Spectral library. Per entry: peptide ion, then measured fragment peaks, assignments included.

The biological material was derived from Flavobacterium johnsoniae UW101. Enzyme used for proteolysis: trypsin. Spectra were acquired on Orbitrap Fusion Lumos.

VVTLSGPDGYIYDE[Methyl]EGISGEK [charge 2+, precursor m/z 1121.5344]
171.148(47.6%) [a2];187.143(32.0%) [internal-TL-28];
199.143(61.8%) [b2];201.122(19.1%) [internal-VT];
213.086(9.9%) [internal-PD];215.138(22.0%) [internal-TL];
256.164(9.2%);258.143(10.4%) [y2-18];
270.107(23.7%) [internal-GPD];282.180(81.3%) [b3-18];
284.159(14.5%) [internal-TLS-18];300.190(69.1%) [b3];
302.170(13.2%) [internal-TLS];333.175(24.3%) [y3];
367.268(12.2%);383.227(17.1%);
395.263(12.4%) [b4-18];396.149(15.2%);
405.175(18.5%);408.222(11.7%);
420.207(91.8%) [y4];433.169(21.6%) [internal-PDGY];
462.196(16.3%);490.190(9.2%);
533.291(10.3%) [y5];559.211(20.0%);
577.222(12.5%);590.311(63.3%) [y6];
672.296(12.7%);719.352(29.0%) [y7];
824.342(9.7%);862.409(60.5%) [y8];
977.435(50.8%) [y9];1140.496(100.0%) [y10];
1253.578(61.0%) [y11];1416.638(13.2%) [y12];
1473.660(30.3%) [y13];1685.735(19.2%) [y15];
1742.760(18.3%) [y16];1829.792(11.7%) [y17]
ID confidence: probable, 90%

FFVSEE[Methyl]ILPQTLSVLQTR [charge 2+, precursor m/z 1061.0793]
175.118(3.0%) [y1];217.081(3.3%) [internal-SE];
226.117(3.6%) [internal-PQ];229.152(2.1%);
267.147(11.2%) [a2];276.164(2.3%) [y2];
295.142(11.3%) [b2];298.138(2.5%);
309.154(2.0%) [internal-PQT-18];327.164(4.1%) [internal-PQT];
342.128(2.4%) [internal-SEE[Methyl]-18];360.138(11.0%) [internal-SEE[Methyl]];
363.205(2.1%);394.208(3.8%) [b3];
404.222(4.8%) [y3];408.225(2.8%);
438.198(2.3%);440.248(2.2%) [internal-LPQT];
455.211(3.4%);473.222(3.2%) [internal-SEE[Methyl]I];
489.197(2.0%);509.271(2.5%);
517.304(4.9%) [y4];575.275(2.2%);
610.280(2.0%) [b5];620.289(3.3%);
703.405(4.8%) [y6];735.323(2.6%) [b6-18];
917.536(3.9%) [y8];918.408(2.0%);
1039.104(2.0%);1125.626(6.5%) [y10-17];
1142.645(100.0%) [y10];1201.304(2.0%);
1255.576(2.8%);1255.727(32.6%) [y11];
1368.809(13.4%) [y12];1511.867(6.8%) [y13];
1640.905(2.6%) [y14];1727.948(5.9%) [y15]
ID confidence: probable, 90%

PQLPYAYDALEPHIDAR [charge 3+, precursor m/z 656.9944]
175.118(7.5%) [y1];197.128(4.7%);
198.123(16.7%) [a2];207.112(5.2%);
214.154(6.4%);226.117(100.0%) [b2];
233.127(30.1%) [internal-PY-28];235.118(10.9%) [internal-PH];
244.164(4.7%);246.155(64.4%) [y2];
261.122(23.1%) [internal-PY];279.096(7.8%) [internal-YD];
306.166(10.3%) [y5^2+];332.159(28.6%) [internal-PYA];
339.201(22.8%) [b3];350.133(10.6%) [internal-AYD];
354.691(12.8%) [y6^2+];361.181(6.8%) [y3];
463.227(8.4%) [internal-PHID];474.264(8.3%) [y4];
495.222(4.4%) [internal-PYAY];547.322(7.2%);
610.248(13.1%) [internal-PYAYD];611.323(6.3%) [y5];
613.317(16.1%);670.352(14.0%) [b6];
681.284(5.8%) [internal-PYAYDA];691.348(5.0%) [y6-17];
708.375(87.8%) [y6];794.366(4.5%);
819.405(9.4%) [y7-18];837.415(22.5%) [y7];
948.440(6.1%) [b8];950.497(19.0%) [y8];
1021.536(22.2%) [y9];1103.565(6.5%);
1136.560(22.8%) [y10];1299.621(19.2%) [y11];
1370.659(19.5%) [y12];1534.721(4.6%)
ID confidence: confident, 99%